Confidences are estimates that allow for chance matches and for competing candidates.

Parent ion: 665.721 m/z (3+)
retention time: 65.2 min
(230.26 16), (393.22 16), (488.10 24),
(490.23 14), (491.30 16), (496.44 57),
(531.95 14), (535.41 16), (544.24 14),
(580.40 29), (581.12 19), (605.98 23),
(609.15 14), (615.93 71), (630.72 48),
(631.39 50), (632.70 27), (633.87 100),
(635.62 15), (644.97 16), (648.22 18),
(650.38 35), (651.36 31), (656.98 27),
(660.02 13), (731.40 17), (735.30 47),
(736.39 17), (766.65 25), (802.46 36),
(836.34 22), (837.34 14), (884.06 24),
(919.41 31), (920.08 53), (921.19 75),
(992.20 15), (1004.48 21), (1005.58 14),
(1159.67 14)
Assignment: [TMT6plex]-YAAAETPAPPPRPAK[TMT6plex] 99%
Modified residues: a TMT 6/10/11-plex tag on the N-terminus and a TMT 6/10/11-plex tag on K15; Elemental formula: C86[13C]8H149N21[15N]2O24; Calculated mass: 1994.1355 Da; Cleavages seen: 9 of 14; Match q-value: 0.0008; From protein: ubiquitinyl hydrolase 1 (PAPYR_9203, A0ABQ8UD28); Position in protein: 897-911; Taxon: Paratrimastix pyriformis; Order not fixed by the main ion series: A4-E5, P13-K15
Assigned peaks: 393.22 (b1+), 496.44 (y7++), 531.95 (y8++), 535.41 (b3+), 544.24 (y3+), 580.40 (y9++), 630.72 (y10++), 648.22 (b11++), 660.02 (precursor-H2O+++), 731.40 (y12++), 735.30 (b5+), 736.39 (b5+ M+1), 766.65 (y13++), 802.46 (y14++), 836.34 (b6+), 837.34 (b6+ M+1), 1004.48 (b8+), 1005.58 (b8+ M+1), 1159.67 (y9+)

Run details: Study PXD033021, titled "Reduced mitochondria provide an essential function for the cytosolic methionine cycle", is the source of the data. The sample was obtained from Paratrimastix pyriformis. Recorded for this sample: material: cells; tmt channels: differential centrifugation subcellular fractions (LOPIT). Protease for the digest: trypsin. Instrument: Orbitrap Fusion, CID. Fragment m/z values are accurate only to about 0.5.